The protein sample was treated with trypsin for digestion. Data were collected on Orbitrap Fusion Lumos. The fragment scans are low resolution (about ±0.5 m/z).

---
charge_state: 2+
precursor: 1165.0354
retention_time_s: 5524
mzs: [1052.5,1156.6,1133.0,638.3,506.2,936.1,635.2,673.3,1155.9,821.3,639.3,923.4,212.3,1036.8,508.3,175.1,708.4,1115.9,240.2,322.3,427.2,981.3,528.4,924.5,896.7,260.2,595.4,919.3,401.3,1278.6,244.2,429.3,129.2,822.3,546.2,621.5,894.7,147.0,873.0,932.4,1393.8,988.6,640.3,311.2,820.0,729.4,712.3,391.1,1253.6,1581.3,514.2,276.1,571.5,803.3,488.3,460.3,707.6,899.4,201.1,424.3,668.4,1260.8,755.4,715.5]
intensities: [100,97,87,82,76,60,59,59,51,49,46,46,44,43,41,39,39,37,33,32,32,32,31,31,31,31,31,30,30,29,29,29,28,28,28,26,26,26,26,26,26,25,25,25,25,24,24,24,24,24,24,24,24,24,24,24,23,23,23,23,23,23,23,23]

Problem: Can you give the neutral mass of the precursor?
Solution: In daltons, 2328.056, from (m/z − 1.00728) × 2.

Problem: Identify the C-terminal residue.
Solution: Arginine (R)

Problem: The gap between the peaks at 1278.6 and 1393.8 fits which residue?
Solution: The gap comes to 115.2. The residue that fits is aspartate (D), residue mass 115.0.

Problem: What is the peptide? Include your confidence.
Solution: M(ox)KDDEWDDIIETNLSSVFR
Match confidence: confident

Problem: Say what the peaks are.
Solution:
175.1 → y(1)
276.1 → b(2)
322.3 → y(2)
391.1 → b(3)
488.3 → b(4)-H2O
506.2 → b(4)
508.3 → y(4)
595.4 → y(5)
635.2 → b(5)
708.4 → y(6)
803.3 → b(6)-H2O
821.3 → b(6)
919.3 → b(7)-NH3
923.4 → y(8)
924.5 → y(8)+i
1052.5 → y(9)
1155.9 → parent-H2O^2
1260.8 → y(11)-H2O
1278.6 → y(11)
1393.8 → y(12)

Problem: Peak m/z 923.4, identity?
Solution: m/z 923.4 represents y(8), namely the last 8 residues (TNLSSVFR), charge 1+.

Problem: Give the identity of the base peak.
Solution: The m/z 1052.5 peak is y(9), meaning the last 9 residues (ETNLSSVFR), charge 1+.

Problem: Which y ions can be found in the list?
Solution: y1, y2, y4, y5, y6, y8, y9, y11 and y12.